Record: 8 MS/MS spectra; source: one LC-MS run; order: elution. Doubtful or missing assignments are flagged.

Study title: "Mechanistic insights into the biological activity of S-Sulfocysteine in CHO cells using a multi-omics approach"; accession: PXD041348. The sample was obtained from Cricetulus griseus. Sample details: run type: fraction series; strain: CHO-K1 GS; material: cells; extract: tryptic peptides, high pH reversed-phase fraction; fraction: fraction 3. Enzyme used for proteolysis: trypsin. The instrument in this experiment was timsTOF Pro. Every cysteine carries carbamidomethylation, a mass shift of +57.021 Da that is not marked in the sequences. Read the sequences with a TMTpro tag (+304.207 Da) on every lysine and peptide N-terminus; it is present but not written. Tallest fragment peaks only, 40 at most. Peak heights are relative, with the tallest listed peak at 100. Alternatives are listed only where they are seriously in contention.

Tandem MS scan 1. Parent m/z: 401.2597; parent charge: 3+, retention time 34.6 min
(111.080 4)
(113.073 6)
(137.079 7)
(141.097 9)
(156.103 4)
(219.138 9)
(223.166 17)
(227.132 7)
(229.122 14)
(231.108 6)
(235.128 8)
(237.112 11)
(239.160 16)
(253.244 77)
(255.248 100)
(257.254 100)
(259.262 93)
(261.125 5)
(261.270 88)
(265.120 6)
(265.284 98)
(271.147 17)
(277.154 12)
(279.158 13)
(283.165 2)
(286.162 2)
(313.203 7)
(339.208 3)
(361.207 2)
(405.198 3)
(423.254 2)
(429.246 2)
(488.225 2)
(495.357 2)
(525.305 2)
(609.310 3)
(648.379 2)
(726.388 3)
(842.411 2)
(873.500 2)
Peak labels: none
Top hit: unassigned

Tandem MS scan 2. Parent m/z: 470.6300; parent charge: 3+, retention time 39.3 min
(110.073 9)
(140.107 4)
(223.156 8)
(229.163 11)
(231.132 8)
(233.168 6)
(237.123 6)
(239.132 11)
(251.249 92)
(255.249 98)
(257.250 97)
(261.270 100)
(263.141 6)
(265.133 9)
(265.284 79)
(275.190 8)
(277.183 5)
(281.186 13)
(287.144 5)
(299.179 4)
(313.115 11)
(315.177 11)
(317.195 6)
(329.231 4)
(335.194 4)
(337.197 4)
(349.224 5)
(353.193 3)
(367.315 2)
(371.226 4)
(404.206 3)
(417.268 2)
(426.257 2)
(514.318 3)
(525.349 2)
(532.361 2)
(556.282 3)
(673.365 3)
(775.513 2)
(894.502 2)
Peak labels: 317.195 -> y3, 556.282 -> y5-H2O, 673.365 -> y6
Top hit: KVQEAAR (very low, 35%)

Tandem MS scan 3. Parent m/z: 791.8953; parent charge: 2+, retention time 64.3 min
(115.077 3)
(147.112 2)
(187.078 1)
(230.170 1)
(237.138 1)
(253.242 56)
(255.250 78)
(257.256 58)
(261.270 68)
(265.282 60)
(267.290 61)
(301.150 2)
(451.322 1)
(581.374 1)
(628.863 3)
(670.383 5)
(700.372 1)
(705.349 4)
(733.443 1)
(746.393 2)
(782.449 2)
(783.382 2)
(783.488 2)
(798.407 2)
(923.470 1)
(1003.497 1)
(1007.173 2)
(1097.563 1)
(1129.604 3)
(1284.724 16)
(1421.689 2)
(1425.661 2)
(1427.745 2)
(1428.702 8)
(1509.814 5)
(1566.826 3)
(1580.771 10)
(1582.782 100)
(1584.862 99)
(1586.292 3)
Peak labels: none
Top hit: unassigned

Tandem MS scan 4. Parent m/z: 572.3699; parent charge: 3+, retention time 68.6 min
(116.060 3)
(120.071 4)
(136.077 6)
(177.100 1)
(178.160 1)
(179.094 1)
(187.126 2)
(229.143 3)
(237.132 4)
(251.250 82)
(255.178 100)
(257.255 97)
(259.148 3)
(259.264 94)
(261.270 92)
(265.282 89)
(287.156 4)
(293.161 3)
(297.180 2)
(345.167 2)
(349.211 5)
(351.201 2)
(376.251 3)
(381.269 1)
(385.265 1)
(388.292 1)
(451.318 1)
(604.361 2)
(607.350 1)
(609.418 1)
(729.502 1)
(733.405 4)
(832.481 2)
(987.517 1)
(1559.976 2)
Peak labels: 733.405 -> b4, 376.251 -> b1, 604.361 -> b3, 451.318 -> y1
Top hit: AVEEVKK (fairly high, 85%)
Chemical formula: C59[13C]21H138N12[15N]6O21 | Explained intensity: 2% | Order not shown by the fragments: V2-E3, V5-K6

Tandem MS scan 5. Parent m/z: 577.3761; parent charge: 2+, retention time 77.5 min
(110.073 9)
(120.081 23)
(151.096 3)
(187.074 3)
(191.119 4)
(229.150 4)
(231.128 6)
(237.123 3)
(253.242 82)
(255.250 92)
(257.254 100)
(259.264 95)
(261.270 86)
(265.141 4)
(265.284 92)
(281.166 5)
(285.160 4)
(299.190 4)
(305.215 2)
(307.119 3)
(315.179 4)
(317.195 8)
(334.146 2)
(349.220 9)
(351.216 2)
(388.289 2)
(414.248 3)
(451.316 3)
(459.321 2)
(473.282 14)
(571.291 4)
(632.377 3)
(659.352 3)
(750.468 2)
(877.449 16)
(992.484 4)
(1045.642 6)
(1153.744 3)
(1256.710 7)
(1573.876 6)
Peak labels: none
Top hit: no confident match
A peptide near this m/z would explain some peaks: KDAFADAVQR (3+, m/z 577.00): 473.282 -> y4, 659.352 -> y6, 877.449 -> y8, 992.484 -> y9, 1256.710 -> b6

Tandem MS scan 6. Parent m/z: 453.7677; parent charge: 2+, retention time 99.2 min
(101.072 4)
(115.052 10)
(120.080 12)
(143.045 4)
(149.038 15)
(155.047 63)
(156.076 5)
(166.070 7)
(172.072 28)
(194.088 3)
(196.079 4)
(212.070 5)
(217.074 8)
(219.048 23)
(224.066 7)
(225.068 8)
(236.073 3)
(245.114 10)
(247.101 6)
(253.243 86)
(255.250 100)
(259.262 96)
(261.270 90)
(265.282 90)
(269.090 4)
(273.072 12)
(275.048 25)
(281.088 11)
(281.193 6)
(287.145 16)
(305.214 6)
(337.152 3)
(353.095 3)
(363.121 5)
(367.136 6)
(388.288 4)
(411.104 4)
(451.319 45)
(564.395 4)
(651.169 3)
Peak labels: none
Top hit: unassigned

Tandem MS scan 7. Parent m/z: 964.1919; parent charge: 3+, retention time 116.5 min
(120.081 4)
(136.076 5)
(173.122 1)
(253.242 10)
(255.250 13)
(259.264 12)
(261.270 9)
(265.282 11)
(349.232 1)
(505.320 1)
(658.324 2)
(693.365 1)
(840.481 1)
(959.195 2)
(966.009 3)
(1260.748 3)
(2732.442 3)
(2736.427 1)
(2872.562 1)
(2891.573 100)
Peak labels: none
Top hit: no reliable match

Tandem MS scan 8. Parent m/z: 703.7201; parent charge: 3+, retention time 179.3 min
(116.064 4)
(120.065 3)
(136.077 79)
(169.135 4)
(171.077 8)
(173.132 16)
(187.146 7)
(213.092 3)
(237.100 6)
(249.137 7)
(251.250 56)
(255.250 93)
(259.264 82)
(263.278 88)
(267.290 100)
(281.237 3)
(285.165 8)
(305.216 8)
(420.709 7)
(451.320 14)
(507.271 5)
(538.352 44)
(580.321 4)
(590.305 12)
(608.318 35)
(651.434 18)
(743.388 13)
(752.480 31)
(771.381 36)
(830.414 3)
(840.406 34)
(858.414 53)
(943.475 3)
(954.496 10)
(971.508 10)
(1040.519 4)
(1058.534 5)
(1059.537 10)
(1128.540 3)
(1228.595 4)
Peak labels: none
Top hit: no reliable match